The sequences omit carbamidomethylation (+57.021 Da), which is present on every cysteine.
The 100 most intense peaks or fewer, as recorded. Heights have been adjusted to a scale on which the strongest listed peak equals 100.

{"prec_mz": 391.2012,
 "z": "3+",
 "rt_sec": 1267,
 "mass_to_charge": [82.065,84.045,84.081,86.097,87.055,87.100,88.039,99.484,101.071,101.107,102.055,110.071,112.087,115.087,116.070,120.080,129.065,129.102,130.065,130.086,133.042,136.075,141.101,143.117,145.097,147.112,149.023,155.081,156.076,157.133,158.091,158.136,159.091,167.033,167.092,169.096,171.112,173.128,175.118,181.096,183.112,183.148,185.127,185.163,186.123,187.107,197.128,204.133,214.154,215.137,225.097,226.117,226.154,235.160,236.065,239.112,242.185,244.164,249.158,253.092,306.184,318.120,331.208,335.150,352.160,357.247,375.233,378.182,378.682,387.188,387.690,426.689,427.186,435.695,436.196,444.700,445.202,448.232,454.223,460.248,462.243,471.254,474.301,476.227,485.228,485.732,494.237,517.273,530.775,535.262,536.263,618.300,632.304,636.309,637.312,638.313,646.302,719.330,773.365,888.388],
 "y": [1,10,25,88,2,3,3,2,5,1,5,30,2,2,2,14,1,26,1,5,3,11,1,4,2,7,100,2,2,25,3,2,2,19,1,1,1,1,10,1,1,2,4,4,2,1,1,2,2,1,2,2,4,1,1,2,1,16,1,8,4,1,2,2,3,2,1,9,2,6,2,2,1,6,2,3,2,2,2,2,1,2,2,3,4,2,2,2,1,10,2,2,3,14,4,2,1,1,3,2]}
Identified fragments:
175.118: y1+
335.150: y2+
448.232: y3+
535.262: y4+
636.309: y5+
773.365: y6+
387.188: y6++
888.388: y7+
444.700: y7++
494.237: y8++
185.127: b2+
158.091: y1-NH3+
318.120: y2-NH3+
618.300: y5-H2O+
378.182: y6-H2O++
435.695: y7-H2O++
485.228: y8-H2O++
157.133: a2+
352.160: int(VDH)
86.097: imm(L/I)
88.039: imm(D)
110.071: imm(H)
112.087: imm(R-NH3)
133.042: imm(C(cam))
87.100: imm(L/I) isotope
158.136: a2+ isotope
378.682: y6-H2O++ isotope
387.690: y6++ isotope
436.196: y7-H2O++ isotope
445.202: y7++ isotope
485.732: y8-H2O++ isotope
536.263: y4+ isotope
637.312: y5+ isotope
638.313: y5+ 2nd isotope
Putative peptide: ALVDHTSLCR 99%
Mods: only the fixed ones
Elemental formula: C48H82N16O16S
Theoretical neutral mass: 1170.5815 Da
Share of listed intensity explained: 43%
Backbone bonds with an ion: 8 of 9
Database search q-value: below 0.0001
From protein: Ras-related GTP-binding protein (PHATRDRAFT_14103, B7G3E2)
Neutral mass: 1170.582 Da

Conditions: The biological source of the sample is Phaeodactylum tricornutum. The sample: material: cells. Digest: trypsin. Instrument used: Q Exactive Plus.